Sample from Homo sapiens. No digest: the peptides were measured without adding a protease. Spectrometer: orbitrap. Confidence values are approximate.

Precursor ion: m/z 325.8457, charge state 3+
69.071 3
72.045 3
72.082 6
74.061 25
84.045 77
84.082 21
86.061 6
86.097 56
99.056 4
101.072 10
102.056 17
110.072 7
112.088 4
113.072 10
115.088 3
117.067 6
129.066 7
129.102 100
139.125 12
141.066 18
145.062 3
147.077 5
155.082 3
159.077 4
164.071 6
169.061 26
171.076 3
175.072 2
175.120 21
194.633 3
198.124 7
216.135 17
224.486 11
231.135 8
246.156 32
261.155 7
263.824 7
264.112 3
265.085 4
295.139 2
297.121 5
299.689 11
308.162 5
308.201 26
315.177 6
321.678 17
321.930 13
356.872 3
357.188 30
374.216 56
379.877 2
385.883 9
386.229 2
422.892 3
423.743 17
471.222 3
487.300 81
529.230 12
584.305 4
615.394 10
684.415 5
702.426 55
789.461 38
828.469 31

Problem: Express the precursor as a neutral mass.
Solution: That works out to 974.515 Da: (m/z − 1.00728) × 3.

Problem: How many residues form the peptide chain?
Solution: 9 residues in total.

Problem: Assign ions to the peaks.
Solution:
y1	175.12
y2	246.16
y3	374.22
y4	487.30
y5	615.39
y5++	308.20
y6	702.43
y7	789.46
y7+++	263.82
y8++	423.74
y3-NH3	357.19
y5-NH3++	299.69
y6-H2O	684.42
y7-H2O++	386.23
y8-H2O	828.47
b2-H2O	169.06
b5-H2O	471.22
b6-H2O	584.31
a1	102.06
a2	159.08
internal GS-CO	117.07
internal GS	145.06
internal SS-CO	147.08
internal SS	175.07
internal SK-H2O	198.12
internal SK	216.14
E-H2O immonium	84.05
K-NH3 immonium	84.08
L/I immonium	86.10
Q immonium	101.07
R-NH3 immonium	112.09

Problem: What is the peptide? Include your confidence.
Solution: EGSSKIQAR
Confidence in the match: near certain, 99%